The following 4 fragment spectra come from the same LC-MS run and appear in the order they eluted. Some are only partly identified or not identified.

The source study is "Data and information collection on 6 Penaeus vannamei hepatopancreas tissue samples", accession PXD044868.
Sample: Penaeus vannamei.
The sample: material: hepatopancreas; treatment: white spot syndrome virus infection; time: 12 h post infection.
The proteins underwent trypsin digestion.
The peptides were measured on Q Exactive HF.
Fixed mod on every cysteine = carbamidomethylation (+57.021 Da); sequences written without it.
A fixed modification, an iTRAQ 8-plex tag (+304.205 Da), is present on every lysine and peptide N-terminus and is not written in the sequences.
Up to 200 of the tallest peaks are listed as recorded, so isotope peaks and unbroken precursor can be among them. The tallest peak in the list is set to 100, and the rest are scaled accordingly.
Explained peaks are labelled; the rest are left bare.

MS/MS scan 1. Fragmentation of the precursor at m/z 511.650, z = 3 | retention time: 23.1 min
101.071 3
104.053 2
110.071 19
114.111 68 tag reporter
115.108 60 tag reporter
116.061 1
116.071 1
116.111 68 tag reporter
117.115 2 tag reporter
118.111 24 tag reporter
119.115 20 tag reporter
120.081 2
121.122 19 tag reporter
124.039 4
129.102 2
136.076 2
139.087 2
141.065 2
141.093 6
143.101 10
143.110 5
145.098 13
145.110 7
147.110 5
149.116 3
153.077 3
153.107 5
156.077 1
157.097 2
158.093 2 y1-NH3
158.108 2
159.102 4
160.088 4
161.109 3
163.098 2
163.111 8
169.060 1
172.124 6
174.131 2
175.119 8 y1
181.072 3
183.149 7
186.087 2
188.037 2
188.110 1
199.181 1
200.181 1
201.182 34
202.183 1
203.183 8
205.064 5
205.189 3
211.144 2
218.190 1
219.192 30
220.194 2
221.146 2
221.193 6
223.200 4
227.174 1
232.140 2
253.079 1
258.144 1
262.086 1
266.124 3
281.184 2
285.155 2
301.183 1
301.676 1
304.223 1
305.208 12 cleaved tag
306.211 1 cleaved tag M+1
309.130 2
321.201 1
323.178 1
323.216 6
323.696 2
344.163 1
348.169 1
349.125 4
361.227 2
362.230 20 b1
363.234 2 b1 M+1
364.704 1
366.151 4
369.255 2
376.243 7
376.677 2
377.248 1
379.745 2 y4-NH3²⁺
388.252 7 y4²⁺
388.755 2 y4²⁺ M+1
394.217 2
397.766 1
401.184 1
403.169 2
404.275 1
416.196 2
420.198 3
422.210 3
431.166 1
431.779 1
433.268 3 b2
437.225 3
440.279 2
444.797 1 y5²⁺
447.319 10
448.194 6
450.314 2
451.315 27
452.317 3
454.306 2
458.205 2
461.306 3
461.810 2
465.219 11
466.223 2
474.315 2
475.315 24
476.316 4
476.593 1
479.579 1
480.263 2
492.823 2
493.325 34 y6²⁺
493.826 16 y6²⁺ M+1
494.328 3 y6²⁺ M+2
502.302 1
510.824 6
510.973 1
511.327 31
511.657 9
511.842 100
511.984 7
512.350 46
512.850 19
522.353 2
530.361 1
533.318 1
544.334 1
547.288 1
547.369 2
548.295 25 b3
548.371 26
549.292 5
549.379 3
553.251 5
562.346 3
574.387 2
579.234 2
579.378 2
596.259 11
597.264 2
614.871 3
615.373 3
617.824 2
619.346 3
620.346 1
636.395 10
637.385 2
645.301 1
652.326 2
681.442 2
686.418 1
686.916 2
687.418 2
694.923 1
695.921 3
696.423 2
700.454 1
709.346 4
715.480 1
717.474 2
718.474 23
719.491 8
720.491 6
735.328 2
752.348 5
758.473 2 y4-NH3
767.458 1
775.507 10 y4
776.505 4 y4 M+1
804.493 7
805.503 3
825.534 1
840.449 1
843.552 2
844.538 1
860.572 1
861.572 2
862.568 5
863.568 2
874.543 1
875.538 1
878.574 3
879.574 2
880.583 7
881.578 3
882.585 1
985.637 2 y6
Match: GADPLPAKR, uncertain

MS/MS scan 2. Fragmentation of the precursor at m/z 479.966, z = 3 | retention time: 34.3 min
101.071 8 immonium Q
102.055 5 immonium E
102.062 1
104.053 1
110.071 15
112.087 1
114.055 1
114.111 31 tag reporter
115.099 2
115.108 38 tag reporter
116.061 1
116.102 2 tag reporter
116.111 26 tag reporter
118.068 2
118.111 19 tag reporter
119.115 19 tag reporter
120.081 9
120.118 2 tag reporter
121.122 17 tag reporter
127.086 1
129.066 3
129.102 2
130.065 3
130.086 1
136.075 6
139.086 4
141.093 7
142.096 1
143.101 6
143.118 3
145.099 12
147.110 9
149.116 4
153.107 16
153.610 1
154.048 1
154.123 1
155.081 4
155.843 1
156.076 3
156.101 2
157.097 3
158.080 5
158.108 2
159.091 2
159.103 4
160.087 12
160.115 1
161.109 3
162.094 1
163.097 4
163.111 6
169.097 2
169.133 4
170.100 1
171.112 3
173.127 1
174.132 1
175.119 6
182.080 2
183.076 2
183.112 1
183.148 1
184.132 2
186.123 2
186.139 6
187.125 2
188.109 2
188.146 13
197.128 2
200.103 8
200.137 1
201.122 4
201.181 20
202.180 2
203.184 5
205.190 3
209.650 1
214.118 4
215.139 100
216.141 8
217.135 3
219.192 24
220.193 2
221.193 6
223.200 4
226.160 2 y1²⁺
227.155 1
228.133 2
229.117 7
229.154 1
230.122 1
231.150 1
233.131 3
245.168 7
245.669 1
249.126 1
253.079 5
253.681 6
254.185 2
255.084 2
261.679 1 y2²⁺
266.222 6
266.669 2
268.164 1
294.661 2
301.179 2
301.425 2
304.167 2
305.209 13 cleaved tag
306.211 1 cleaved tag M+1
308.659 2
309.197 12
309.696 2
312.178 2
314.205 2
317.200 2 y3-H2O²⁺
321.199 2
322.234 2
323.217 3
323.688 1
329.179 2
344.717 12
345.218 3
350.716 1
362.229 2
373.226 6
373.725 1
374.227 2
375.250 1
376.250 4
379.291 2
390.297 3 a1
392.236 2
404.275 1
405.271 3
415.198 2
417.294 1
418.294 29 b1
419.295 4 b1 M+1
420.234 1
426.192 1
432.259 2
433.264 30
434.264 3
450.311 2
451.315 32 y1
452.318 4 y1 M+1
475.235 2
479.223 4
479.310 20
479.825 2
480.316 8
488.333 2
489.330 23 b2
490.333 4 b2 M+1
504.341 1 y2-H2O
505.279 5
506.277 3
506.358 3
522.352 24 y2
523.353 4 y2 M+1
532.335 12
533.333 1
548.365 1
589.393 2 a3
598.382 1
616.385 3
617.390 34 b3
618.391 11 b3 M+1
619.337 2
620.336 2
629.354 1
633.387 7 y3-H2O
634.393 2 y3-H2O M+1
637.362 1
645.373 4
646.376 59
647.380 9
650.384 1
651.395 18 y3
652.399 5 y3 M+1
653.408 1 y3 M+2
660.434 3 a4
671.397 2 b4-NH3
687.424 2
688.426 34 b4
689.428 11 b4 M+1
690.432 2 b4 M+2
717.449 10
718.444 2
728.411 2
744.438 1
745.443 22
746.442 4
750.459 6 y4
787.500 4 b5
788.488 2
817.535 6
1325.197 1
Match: LAQAVEAK, secure
Intensity explained: 37%
Bond coverage: 7 of 7
Protein match: Large ribosomal subunit protein uL4 C-terminal domain-containing protein (C7M84_023806, A0A3R7SZH4)
Species: Penaeus vannamei

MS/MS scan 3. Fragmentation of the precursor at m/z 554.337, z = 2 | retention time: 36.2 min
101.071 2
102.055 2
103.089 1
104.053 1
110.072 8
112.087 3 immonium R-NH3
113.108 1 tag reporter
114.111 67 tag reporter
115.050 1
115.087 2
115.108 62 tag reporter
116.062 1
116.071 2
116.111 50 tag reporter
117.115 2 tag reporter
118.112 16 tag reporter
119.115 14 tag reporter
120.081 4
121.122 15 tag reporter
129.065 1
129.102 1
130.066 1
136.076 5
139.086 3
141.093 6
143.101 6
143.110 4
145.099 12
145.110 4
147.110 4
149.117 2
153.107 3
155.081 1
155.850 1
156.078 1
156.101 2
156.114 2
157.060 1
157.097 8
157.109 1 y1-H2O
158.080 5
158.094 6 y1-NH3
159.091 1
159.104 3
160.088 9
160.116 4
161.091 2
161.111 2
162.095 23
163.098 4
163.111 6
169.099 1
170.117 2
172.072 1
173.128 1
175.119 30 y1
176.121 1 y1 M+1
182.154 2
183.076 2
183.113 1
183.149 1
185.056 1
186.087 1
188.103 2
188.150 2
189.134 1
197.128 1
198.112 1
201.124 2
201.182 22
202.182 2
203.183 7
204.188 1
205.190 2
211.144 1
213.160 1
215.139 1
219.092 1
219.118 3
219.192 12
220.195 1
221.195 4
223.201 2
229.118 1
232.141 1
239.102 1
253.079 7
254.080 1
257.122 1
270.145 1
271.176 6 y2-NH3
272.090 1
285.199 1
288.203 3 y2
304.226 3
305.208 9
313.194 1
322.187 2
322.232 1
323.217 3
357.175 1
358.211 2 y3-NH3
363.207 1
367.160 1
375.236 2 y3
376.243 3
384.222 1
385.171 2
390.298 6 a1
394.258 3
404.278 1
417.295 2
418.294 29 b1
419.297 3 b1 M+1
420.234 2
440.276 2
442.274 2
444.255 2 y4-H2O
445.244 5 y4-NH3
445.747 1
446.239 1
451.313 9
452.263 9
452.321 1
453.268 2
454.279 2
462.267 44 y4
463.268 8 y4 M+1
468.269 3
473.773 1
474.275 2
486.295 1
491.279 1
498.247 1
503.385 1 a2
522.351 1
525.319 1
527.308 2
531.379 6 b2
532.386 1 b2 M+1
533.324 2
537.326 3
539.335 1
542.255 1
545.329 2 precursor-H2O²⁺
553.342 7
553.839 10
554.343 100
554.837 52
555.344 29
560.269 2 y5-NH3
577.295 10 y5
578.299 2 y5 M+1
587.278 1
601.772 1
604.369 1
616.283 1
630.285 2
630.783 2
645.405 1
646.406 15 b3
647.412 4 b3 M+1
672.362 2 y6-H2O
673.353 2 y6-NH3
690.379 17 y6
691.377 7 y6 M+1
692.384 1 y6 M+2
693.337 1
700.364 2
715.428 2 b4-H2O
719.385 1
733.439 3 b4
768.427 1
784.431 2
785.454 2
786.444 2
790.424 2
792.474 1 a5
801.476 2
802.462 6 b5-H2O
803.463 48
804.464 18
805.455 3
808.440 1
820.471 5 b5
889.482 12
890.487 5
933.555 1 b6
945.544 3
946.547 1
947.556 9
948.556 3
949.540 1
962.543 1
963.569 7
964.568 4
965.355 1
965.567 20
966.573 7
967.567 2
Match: LIDSSLR, uncertain / LLDSSLR, uncertain

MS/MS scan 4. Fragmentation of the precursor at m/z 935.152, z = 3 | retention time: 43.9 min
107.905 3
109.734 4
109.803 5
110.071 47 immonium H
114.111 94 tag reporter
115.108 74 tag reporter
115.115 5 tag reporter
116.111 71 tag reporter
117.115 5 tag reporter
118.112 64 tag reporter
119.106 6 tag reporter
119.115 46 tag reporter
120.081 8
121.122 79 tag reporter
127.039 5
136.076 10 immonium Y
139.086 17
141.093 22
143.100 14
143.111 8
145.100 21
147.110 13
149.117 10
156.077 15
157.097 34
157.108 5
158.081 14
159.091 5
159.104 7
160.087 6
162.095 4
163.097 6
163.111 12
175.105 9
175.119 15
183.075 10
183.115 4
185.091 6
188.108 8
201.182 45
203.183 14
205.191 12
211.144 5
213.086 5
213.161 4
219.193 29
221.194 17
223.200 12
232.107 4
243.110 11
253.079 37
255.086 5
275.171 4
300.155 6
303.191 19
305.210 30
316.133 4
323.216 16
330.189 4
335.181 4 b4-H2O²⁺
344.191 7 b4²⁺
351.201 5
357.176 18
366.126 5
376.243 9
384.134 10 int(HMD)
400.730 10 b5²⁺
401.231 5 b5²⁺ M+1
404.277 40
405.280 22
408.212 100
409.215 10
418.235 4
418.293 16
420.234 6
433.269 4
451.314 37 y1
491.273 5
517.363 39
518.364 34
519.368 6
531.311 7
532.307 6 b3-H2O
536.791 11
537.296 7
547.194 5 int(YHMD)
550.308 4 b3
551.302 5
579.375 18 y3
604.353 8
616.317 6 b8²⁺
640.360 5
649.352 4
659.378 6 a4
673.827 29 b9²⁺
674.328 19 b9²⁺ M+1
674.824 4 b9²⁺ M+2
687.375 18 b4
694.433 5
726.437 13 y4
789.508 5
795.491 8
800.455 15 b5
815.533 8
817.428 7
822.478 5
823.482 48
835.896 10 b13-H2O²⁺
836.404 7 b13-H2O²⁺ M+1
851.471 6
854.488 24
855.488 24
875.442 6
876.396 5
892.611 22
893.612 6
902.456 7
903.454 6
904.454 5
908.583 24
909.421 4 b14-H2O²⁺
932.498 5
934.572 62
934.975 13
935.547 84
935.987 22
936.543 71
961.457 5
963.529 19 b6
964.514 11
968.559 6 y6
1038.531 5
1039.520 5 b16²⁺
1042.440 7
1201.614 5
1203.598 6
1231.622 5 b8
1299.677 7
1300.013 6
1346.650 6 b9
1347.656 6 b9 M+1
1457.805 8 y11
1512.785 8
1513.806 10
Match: TGSHLYHMDPSGTFLEFGAK, probable
Intensity explained: 35%
Bond coverage: 10 of 19
Protein match: Proteasome subunit alpha type (C7M84_009489, A0A3R7PNG1)
Species: Penaeus vannamei